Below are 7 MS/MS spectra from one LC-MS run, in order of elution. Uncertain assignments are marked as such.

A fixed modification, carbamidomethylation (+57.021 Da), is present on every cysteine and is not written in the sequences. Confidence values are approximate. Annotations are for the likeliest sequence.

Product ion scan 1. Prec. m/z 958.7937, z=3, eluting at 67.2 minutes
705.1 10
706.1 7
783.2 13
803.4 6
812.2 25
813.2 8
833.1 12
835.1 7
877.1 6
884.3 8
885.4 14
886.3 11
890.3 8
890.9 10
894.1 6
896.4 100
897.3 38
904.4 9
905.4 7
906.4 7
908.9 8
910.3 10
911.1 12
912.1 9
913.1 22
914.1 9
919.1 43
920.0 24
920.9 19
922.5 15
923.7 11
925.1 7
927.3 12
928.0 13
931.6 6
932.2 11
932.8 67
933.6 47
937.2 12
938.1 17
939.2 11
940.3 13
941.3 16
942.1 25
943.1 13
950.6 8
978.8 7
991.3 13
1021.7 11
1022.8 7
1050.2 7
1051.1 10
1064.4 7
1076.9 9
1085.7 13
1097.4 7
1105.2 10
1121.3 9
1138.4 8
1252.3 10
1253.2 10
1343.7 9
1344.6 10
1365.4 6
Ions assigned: 913.1 [y17 2+], 991.3 [y18 2+ +R], 1064.4 [y19 2+ +F], 1121.3 [y20 2+ +I], 1343.7 [y24 2+], 896.4 [y24 3+], 812.2 [b14 2+], 885.4 [b15 2+ +F], 1021.7 [b18 2+ +GQS], 1050.2 [b19 2+ +G], 1085.7 [b20 2+ +A]
Possible identities:
  TSPYGQIFRPDNFVFGQSGAGNNW(ox)AK (confidence 35%)

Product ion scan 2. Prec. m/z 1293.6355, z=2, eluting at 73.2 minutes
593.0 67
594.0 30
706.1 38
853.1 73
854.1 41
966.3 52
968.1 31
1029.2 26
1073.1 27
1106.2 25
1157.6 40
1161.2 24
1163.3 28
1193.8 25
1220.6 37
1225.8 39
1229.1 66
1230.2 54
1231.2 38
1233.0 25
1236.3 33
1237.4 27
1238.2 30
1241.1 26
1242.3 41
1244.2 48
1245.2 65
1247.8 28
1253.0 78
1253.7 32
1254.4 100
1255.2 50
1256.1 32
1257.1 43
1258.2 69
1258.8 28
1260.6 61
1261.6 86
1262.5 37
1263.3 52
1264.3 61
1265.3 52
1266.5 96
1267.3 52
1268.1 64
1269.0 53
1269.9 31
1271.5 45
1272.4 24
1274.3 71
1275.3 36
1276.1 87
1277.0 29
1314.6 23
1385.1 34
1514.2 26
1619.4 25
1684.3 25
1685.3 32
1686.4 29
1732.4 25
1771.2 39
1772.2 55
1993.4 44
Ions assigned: 593.0 [y5], 706.1 [y6 +I], 853.1 [y7 +F], 966.3 [y8 +I], 1253.7 [y11 +STV], 1157.6 [y22 2+], 1073.1 [b11], 1619.4 [b17], 1732.4 [b18 +I], 594.0 [y5 M+1], 854.1 [y7 M+1]
Possible identities:
  TAVAQDDISGDGTTSTVIFIGELM(ox)K selected as M+1 (confidence 85%)
Modified residues: oxidation on M24
Calculated monoisotopic mass: 2584.2578 Da
Share of listed intensity explained: 16%
Bond coverage: 7 of 24

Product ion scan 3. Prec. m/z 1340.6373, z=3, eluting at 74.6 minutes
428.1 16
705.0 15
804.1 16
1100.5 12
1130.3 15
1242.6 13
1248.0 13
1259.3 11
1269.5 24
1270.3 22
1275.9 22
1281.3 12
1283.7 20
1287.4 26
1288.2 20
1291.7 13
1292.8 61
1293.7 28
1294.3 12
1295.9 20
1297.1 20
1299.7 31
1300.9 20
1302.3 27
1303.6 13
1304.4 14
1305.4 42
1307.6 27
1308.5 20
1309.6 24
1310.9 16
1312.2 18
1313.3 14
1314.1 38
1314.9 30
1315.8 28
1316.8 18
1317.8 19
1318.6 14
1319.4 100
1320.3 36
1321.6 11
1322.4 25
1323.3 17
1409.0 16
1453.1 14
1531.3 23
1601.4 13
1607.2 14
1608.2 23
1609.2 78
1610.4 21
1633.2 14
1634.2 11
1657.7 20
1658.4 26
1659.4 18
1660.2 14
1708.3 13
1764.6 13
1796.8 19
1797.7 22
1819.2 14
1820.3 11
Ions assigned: 428.1 [y4], 1609.2 [y29 2+], 1658.4 [y30 2+ +V], 1708.3 [y31 2+ +V], 1269.5 [y34 3+ +PM(ox)F], 1307.6 [b23 2+], 1796.8 [b32 2+]
Possible identities:
  (fo)-DAPM(ox)FVVGVNEHEYKPDLDIVSNASCTTNCLAPLAK (confidence 30%)

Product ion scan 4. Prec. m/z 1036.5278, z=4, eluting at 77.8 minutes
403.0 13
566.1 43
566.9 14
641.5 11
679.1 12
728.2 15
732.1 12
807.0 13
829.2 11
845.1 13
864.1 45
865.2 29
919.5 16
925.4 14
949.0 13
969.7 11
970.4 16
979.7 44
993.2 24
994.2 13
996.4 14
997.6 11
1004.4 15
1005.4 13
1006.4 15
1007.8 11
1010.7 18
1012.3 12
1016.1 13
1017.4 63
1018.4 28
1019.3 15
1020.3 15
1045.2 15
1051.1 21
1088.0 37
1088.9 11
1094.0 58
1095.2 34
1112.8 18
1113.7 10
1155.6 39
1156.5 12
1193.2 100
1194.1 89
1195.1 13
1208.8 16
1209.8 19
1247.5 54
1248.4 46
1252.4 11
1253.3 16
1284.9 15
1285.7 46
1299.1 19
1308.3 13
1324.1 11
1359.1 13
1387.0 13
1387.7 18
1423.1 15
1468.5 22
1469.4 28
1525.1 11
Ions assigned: nothing assigned
Possible identities: no reliable match

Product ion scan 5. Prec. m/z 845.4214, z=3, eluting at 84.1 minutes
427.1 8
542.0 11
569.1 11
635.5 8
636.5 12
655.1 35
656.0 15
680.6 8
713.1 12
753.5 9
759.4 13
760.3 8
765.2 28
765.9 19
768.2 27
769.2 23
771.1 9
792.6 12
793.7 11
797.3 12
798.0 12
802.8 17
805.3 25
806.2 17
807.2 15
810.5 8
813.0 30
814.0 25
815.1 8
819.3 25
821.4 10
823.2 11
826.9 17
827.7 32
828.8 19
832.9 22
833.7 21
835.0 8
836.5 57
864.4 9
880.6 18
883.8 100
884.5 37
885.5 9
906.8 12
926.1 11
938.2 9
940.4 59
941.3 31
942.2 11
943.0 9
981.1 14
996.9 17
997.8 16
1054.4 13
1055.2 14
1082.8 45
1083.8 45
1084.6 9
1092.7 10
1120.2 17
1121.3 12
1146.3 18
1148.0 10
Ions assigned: 797.3 [y7], 883.8 [y15 2+], 940.4 [y16 2+ +L], 996.9 [y17 2+ +L], 1054.4 [y18 2+ +D], 1082.8 [y19 2+ +G], 427.1 [b4], 542.0 [b5 +D], 655.1 [b6 +L], 768.2 [b7 +L], 656.0 [b6 M+1]
Possible identities:
  (fo)-VIEGDLLDDYQSM(ox)TIGFHVIPK (confidence 35%)

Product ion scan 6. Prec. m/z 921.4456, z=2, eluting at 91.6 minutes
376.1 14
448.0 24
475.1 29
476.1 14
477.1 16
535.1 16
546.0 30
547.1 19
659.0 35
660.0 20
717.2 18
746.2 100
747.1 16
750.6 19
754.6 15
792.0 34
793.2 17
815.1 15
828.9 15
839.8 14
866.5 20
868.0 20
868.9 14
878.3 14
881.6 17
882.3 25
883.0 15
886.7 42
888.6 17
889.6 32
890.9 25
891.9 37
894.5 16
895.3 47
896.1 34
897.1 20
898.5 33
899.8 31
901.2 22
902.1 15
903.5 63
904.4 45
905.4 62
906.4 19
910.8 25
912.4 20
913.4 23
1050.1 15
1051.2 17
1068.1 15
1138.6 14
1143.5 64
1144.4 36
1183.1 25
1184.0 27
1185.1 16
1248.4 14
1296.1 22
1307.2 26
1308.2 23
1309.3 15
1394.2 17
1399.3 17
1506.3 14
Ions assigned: 448.0 [y4], 535.1 [y5 +S], 792.0 [y7 +QE], 1068.1 [y9 +FE], 1183.1 [y10 +D], 815.1 [y14 2+], 376.1 [b3 +(fo)-LAY], 475.1 [b4 +V], 546.0 [b5 +A], 659.0 [b6 +L], 1307.2 [b11], 1394.2 [b12 +S], 1051.2 [y9-NH3], 746.2 [a7], 1050.1 [b9 or y9-H2O], 912.4 [prec-H2O 2+], 793.2 [y7 M+1], 1308.2 [b11 M+1]
Possible identities:
  (fo)-LAYVALDFEQESETAK (confidence 90%)
Modified residues: formylation on the N-terminus
Calculated monoisotopic mass: 1840.8731 Da
Precursor error: +1.9 ppm
Share of listed intensity explained: 29%
Bond coverage: 9 of 15

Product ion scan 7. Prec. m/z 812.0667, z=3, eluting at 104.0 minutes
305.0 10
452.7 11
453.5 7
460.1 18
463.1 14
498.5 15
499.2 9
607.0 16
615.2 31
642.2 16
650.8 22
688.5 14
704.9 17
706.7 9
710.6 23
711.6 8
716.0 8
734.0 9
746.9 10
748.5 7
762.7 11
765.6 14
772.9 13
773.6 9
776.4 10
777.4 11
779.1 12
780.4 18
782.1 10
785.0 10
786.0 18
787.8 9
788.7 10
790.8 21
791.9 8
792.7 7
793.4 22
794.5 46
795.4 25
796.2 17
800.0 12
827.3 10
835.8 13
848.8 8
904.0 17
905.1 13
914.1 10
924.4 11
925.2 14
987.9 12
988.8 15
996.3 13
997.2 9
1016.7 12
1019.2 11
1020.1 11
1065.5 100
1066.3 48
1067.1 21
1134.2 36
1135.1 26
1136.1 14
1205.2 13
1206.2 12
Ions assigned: 460.1 [y4], 607.0 [y5 +F], 904.0 [y8 +PEA], 452.7 [y8 2+], 1019.2 [y9 +D], 1134.2 [y10 +D], 1205.2 [y11 +A], 688.5 [y13 2+ +GL], 793.4 [y15 2+ +PL], 924.4 [y17 2+ +FD], 1016.7 [y20 2+ +GGA], 1065.5 [y21 2+ +P], 305.0 [b2 +(fo)-IY], 734.0 [b7], 615.2 [b12 2+], 765.6 [b15 2+ +ADD], 914.1 [b18 2+ +PEA], 987.9 [b19 2+ +F], 716.0 [b7-H2O], 650.8 [b13 2+ or y12-H2O 2+], 1135.1 [y10 M+1], 1206.2 [y11 M+1]
Possible identities:
  (fo)-IYPGGAFDPLGLADDPEAFAELK (confidence 40%)
  (fo)-LYPGGAFDPLGLADDPEAFAELK (confidence 40%)

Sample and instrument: Digestion enzyme: trypsin. The peptide ions were fragmented by CID. MS2 resolution: low (0.5 m/z tolerance).